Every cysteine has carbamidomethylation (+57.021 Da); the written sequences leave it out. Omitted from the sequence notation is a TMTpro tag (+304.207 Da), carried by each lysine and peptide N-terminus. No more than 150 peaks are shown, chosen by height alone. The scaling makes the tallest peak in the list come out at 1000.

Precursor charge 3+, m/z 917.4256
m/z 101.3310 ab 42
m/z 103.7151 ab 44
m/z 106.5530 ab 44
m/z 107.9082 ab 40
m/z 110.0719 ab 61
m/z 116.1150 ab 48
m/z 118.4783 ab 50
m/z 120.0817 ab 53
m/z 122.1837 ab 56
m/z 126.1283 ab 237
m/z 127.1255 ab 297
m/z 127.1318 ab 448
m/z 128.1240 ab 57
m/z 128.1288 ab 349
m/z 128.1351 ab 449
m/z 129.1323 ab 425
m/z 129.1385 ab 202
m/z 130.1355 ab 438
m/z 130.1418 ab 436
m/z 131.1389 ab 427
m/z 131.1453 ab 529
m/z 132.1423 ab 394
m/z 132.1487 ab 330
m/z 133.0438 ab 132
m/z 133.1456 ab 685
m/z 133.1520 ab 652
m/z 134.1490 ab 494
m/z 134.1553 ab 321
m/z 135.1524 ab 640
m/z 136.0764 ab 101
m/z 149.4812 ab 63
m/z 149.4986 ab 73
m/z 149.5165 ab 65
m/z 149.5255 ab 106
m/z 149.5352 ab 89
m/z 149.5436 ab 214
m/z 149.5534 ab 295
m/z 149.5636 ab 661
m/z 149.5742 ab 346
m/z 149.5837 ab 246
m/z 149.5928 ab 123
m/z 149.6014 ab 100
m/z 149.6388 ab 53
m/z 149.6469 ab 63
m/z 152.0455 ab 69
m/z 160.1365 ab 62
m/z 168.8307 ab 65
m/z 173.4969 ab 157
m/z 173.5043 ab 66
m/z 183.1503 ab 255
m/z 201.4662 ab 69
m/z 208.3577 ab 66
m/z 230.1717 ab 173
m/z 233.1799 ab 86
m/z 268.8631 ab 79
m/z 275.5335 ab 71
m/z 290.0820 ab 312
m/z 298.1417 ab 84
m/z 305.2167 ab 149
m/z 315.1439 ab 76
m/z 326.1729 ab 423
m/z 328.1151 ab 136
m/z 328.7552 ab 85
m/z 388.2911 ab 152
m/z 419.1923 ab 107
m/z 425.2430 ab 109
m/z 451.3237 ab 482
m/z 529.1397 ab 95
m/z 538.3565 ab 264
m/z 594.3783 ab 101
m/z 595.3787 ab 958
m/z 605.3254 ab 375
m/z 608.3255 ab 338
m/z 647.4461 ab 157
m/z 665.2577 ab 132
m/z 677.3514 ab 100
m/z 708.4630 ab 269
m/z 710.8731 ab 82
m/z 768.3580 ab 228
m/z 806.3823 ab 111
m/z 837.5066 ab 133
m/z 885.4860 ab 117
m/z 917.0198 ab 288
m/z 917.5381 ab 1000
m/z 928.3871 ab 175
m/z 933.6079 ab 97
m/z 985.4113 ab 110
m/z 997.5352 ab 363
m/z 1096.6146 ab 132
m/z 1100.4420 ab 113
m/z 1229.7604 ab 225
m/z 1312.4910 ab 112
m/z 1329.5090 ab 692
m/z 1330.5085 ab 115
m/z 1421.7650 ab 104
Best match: STDCCGDNDPIDVCEIGSK [firm]
PTMs: only the fixed ones | Formula: C98[13C]14H182N26[15N]4O43S3 | Calculated monoisotopic mass: 2749.2490 Da | Intensity explained: 62% | Cleavages seen: 13 of 18 | Measured neutral mass: 2749.255 Da | Residues the ladder does not order: S1-D3, N8-D9, P10-D12
Matched peaks: y1 at 451.3237, y2 at 538.3565, y3 at 595.3787, y4 at 708.4630, y5 at 837.5066, y6 at 997.5352, y7 at 1096.6146, y10 at 1421.7650, b3 at 608.3255, b4 at 768.3580, b5 at 928.3871, b6 at 985.4113, b7 at 1100.4420, b9 at 1329.5090, b9-NH3 at 1312.4910, int DPI at 326.1729, int PIDV at 425.2430, imm C(cam) at 133.0438, whole tag at 305.2167, reporter ion at 126.1283, reporter ion at 127.1255, reporter ion at 127.1318, reporter ion at 128.1240, reporter ion at 128.1288, reporter ion at 128.1351, reporter ion at 129.1323, reporter ion at 129.1385, reporter ion at 130.1355, reporter ion at 130.1418, reporter ion at 131.1389, reporter ion at 131.1453, reporter ion at 132.1423, reporter ion at 132.1487, reporter ion at 133.1456, reporter ion at 133.1520, reporter ion at 134.1490, reporter ion at 134.1553, reporter ion at 135.1524, b9 isotope at 1330.5085

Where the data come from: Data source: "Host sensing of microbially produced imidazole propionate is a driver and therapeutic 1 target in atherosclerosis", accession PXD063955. The sample under study is from Mus musculus. Proteins were proteolysed with trypsin. Which instrument and fragmentation? Orbitrap Fusion and HCD.